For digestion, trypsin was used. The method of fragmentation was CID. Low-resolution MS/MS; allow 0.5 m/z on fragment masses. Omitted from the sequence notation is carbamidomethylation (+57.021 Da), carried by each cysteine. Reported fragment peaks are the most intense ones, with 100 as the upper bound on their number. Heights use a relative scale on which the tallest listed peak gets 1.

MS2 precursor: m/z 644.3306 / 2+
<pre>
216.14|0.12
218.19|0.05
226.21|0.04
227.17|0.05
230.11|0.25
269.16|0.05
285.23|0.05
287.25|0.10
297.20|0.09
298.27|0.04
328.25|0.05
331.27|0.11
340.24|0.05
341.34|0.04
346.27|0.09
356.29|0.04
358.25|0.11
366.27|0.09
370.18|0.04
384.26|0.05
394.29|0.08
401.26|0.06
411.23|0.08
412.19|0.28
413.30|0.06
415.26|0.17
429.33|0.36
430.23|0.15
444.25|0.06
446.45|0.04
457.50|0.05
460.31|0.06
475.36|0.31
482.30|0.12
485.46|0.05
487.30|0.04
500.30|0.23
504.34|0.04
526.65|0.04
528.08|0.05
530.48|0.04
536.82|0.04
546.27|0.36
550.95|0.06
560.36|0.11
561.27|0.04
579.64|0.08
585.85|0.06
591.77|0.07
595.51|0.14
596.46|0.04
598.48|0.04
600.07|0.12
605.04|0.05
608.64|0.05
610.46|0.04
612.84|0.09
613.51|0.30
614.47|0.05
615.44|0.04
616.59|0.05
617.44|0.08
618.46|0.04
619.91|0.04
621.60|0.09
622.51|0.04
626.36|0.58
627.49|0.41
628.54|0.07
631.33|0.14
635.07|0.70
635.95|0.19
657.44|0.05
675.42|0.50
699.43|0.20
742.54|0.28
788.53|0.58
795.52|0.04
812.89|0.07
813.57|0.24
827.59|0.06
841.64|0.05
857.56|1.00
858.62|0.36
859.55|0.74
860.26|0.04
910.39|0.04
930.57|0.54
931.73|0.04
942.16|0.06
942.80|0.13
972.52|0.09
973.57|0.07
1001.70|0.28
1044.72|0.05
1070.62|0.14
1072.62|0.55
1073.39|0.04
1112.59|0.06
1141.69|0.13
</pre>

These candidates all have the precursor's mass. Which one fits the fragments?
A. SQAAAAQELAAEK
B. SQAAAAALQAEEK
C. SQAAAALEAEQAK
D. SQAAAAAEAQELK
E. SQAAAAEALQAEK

Answer: C

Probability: 99%
Fragment ions:
b2: 216.14
y2: 218.19
b3-H2O: 269.16
b3: 287.25
b4-H2O: 340.24
y3: 346.27
b4: 358.25
a5: 401.26
b5-H2O: 411.23
b5-NH3: 412.19
b5-NH3 isotope: 413.30
b5: 429.33
y4: 475.36
b6-H2O: 482.30
b6: 500.30
y5: 546.27
b7-H2O: 595.51
b7: 613.51
b7 isotope: 614.47
parent-H2O 2+: 635.07
y6-H2O: 657.44
y6: 675.42
b8: 742.54
y7: 788.53
b9-H2O: 795.52
b9: 813.57
y8-H2O: 841.64
y8: 859.55
y9: 930.57
y9 isotope: 931.73
y10: 1001.70
b11: 1070.62
y11: 1072.62
b12: 1141.69